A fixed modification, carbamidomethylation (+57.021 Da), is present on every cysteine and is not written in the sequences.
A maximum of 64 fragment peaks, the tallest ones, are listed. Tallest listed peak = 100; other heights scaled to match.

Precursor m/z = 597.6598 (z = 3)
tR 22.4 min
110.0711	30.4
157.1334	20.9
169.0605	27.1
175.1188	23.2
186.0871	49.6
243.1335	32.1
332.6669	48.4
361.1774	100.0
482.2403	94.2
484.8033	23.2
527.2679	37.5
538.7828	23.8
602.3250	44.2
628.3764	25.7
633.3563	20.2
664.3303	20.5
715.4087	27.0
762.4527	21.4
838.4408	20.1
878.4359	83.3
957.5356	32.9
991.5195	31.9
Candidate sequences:
1) RNNAAHGIEIIGEQLR 99%
Bond coverage: 8 of 15; Measured neutral mass: 1789.958 Da; Order taken from the database: R1-A5, G12-L15
Ions assigned: [(175.1188, "y1"), (602.3250, "y5"), (715.4087, "y6"), (957.5356, "y8"), (527.2679, "b5"), (664.3303, "b6"), (332.6669, "b6^2"), (361.1774, "b7^2"), (482.2403, "b9^2"), (538.7828, "b10^2"), (186.0871, "NA internal"), (243.1335, "IE internal"), (110.0711, "imm. H")]

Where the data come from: Recorded for this sample: material: biological traces on historical clothing; extract: SDS-PAGE single band, trypsin digest. The protein sample was treated with trypsin for digestion. The mass spectrometer was Orbitrap Astral.